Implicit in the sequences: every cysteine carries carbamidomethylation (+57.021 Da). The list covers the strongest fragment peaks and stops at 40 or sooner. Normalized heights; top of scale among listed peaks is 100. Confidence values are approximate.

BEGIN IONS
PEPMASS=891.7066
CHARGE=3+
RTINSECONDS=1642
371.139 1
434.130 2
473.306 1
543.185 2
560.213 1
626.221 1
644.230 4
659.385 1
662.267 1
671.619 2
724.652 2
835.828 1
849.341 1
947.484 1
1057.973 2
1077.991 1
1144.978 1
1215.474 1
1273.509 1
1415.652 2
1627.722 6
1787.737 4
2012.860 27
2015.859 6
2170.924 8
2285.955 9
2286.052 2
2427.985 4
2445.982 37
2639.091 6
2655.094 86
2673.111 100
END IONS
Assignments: y4 = 473.306 | y5 = 659.385 | y8 = 947.484 | y12 = 1415.652 | y14 = 1627.722 | y15 = 1787.737 | y17 = 2012.860 | y19 = 2170.924 | y20 = 2285.955 | y21 = 2445.982 | b5 = 560.213 | y21-H2O = 2427.985 | b3-NH3 = 371.139 | b5-NH3 = 543.185 | b6-NH3 = 644.230 | parent = 2673.111
Candidate: QVCDGTPQCPDHSDEAGCWKPTK [0.99]
PTMs: only the fixed ones
Theoretical neutral mass: 2672.1054 Da
Error: -2.8 ppm
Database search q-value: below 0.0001
Observed mass: 2672.098 Da
Stretches of unproven order: Q1-V2, P7-Q8, P10-D11, H12-E15, A16-C18, K20-K23

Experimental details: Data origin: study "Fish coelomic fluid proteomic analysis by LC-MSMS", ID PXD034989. The digestion used trypsin. These spectra were measured on timsTOF Pro.